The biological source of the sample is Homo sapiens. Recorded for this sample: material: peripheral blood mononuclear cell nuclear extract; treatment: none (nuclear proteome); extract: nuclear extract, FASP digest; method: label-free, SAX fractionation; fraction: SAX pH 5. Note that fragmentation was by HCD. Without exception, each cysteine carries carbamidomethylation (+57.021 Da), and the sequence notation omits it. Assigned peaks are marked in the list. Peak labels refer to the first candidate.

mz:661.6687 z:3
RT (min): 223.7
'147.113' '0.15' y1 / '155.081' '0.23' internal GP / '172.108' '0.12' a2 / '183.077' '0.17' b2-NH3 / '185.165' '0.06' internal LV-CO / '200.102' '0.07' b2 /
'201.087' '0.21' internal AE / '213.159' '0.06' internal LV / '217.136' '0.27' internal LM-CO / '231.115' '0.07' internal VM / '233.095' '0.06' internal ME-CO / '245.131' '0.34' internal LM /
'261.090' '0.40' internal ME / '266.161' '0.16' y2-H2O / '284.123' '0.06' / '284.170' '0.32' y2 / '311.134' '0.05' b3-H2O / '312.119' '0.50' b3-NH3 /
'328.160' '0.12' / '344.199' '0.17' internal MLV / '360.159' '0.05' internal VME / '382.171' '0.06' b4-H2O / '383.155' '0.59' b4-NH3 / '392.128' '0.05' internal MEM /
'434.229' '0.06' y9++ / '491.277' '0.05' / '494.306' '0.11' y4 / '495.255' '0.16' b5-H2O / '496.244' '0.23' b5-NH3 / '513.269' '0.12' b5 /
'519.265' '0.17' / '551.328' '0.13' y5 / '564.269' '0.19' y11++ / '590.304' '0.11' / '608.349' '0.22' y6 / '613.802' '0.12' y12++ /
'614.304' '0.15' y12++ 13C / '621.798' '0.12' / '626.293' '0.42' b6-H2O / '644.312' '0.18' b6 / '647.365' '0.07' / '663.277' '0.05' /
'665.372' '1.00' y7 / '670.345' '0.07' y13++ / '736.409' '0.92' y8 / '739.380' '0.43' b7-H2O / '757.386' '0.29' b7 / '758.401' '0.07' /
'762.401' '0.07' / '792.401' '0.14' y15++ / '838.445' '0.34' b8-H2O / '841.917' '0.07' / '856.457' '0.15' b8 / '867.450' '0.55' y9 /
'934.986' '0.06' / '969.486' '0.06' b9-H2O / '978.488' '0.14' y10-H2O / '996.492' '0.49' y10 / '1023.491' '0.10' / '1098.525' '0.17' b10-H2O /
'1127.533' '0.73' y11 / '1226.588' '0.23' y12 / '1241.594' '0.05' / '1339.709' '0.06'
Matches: {"QAEALMLVMEMAGGGPLHK": "99%"}
Monoisotopic mass: 1981.9788 Da | Backbone bonds with an ion: 15 of 18 | Taxon: Homo sapiens | Order not fixed by the main ion series: Q1-A2, E3-A4, P16-L17